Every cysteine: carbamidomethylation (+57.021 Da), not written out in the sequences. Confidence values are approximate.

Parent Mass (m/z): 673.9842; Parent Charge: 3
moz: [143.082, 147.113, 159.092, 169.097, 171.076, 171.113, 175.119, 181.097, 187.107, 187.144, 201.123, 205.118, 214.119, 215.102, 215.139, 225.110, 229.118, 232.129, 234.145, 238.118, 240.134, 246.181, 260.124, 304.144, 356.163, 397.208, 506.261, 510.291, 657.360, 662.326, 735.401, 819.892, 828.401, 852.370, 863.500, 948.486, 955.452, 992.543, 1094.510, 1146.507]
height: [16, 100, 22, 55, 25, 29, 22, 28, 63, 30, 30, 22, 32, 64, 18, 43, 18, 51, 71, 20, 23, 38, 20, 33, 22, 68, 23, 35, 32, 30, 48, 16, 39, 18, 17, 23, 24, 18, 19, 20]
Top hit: NTTPPMLDSDGSFFLYSK (probable, 90%)
Modified residues: none
Formula: C91H134N20O30S
Explained intensity: 25%
Cleavages seen: 6 of 17
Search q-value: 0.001
From protein: Immunoglobulin heavy constant gamma 3 (IGHG3, P01860)
Location: 322-339
Residues whose order the peaks leave open: N1-D10, G11-F13
Fragment annotation: 147.113 (y1), 234.145 (y2), 397.208 (y3), 510.291 (y4), 657.360 (y5), 948.486 (y8)

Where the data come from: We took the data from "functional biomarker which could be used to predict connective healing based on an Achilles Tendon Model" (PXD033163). The material is from Homo sapiens. Pulverized tendon solubilized in urea/NaCl/ProteaseMAX with bead disruption, reduced, alkylated, trypsin digested overnight, C18 cleanup; C18 EASY-spray nanoLC on Ultimate 3000 with Q Exactive HF, data-dependent HCD; label-free quantification. Recorded for this sample: material: Achilles tendon biopsy; clinical group: acute Achilles tendon rupture; method: C18 nanoLC, Q Exactive HF, data-dependent HCD. Enzymatic digestion was performed using trypsin. Fragmentation type: HCD.